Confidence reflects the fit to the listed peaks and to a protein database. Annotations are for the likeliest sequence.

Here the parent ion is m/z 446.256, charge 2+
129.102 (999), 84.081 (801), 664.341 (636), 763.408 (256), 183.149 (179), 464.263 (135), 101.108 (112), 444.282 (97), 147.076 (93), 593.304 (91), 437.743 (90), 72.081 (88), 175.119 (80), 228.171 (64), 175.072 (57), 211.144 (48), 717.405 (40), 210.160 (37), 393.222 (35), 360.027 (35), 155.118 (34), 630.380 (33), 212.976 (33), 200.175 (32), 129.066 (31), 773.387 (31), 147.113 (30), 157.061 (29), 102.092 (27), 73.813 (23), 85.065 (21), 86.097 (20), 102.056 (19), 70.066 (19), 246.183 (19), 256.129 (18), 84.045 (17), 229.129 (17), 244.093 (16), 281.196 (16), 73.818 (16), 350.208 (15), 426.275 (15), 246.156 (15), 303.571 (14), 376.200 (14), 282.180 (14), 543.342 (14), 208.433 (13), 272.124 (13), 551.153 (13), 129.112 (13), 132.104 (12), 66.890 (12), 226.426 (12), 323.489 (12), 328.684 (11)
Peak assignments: y1 +R (175.12), y2 +A (246.16), y3 +F (393.22), y4 +A (464.26), y5 +E (593.30), y6 +A (664.34), y7 +V (763.41), b2 +KV (228.17), y2-NH3 (229.13), y3-NH3 (376.20), b2-H2O (210.16), b2-NH3 (211.14), b3-H2O (281.20), b3-NH3 (282.18), a1 (101.11), a2 (200.18), p-NH3^2+ (437.74), int AEA (272.12), imm(V) (72.08), imm(E-H2O) (84.05), imm(K-NH3) (84.08), imm(E) (102.06)
Putative IDs: {"KVAEAFAR": 0.99}
PTMs: none; Monoisotopic mass: 890.4974 Da; Intensity explained: 56%; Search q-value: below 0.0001; Order not shown by the fragments: none

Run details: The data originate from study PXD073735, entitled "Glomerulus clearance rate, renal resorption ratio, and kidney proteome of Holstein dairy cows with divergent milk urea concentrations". The analysed material came from Bos taurus. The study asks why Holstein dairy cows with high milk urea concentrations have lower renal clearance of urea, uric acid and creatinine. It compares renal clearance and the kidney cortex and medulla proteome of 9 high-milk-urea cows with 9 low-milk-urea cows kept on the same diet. Conditions of this sample: strain: German Holstein; material: kidney cortex and medulla; medium: total mixed ration, 15% crude protein. Proteolysis: trypsin. Recorded on Q Exactive HF.